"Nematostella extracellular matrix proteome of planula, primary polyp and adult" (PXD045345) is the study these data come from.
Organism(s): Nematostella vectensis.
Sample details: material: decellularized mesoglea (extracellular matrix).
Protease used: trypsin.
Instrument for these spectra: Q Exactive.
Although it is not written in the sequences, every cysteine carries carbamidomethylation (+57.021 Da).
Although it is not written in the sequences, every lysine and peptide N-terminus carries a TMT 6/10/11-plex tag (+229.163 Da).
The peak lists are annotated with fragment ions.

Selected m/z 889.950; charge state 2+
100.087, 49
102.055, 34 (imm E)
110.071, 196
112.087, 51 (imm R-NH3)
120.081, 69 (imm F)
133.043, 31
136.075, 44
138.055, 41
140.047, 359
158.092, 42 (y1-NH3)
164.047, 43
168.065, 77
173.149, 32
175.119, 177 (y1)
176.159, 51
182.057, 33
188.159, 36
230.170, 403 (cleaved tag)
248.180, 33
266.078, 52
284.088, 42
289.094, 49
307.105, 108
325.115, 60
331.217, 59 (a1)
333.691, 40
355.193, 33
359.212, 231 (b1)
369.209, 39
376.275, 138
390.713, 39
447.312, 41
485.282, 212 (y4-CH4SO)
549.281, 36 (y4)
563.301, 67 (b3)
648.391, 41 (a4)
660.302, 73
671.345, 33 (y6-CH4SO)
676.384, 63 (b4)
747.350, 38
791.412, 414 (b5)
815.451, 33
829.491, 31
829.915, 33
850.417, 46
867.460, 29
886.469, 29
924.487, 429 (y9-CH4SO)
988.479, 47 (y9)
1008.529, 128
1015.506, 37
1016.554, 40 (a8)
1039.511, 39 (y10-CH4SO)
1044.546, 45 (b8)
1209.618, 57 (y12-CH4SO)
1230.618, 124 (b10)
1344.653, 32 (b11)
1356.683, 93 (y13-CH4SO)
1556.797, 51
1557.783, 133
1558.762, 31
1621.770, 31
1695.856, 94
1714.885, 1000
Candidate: EFGLDGPVADNIM(ox)R
Probability: 0.99
Alternative assignments: none close
Monoisotopic mass: 1777.8872 Da | Backbone bonds with an ion: 8 of 13 | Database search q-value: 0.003 | Protein match: fumarate hydratase (NEMVEDRAFT_v1g237597, A7SYK1) | Protein positions: 97-110 | Residues whose order the peaks leave open: F2-G3, G6-V8, A9-D10, I12-M13